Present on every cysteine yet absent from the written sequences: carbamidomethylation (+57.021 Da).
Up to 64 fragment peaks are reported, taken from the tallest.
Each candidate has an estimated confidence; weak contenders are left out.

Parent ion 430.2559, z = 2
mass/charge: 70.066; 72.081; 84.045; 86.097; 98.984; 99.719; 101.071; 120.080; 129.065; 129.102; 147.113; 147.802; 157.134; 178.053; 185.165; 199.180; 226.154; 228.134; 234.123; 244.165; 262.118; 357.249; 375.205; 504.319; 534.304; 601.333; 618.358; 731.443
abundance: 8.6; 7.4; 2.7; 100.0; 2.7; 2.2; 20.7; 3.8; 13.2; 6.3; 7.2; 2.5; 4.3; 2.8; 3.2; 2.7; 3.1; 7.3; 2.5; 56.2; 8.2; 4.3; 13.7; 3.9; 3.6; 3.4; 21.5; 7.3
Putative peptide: GAINFLPK - near certain
Modifications: none
Elemental formula: C41H66N10O10
Mass error: +1.1 ppm
Explained intensity: 85%
Backbone bonds with an ion: 6 of 7
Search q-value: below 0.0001
Species: Amycolatopsis mediterranei
Observed mass: 858.497 Da
Order not shown by the fragments: G1-A2
Fragment annotation: P immonium at 70.066, L/I immonium at 86.097, a2+ at 101.071, F immonium at 120.080, b2+ at 129.065, y1-H2O+ at 129.102, y1+ at 147.113, y2-H2O+ at 226.154, internal IN at 228.134, internal NF-CO at 234.123, y2+ at 244.165, internal NF at 262.118, y3+ at 357.249, y4+ at 504.319, y5-NH3+ at 601.333, y5+ at 618.358, y6+ at 731.443

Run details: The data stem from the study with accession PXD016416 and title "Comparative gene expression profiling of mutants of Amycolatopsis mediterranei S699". The sample material stems from Amycolatopsis mediterranei S699. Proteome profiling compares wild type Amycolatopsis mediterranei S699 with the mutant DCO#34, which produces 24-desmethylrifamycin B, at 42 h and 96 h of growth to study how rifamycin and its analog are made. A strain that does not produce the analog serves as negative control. The sample: material: cells. Enzyme: trypsin. Recorded on Q Exactive.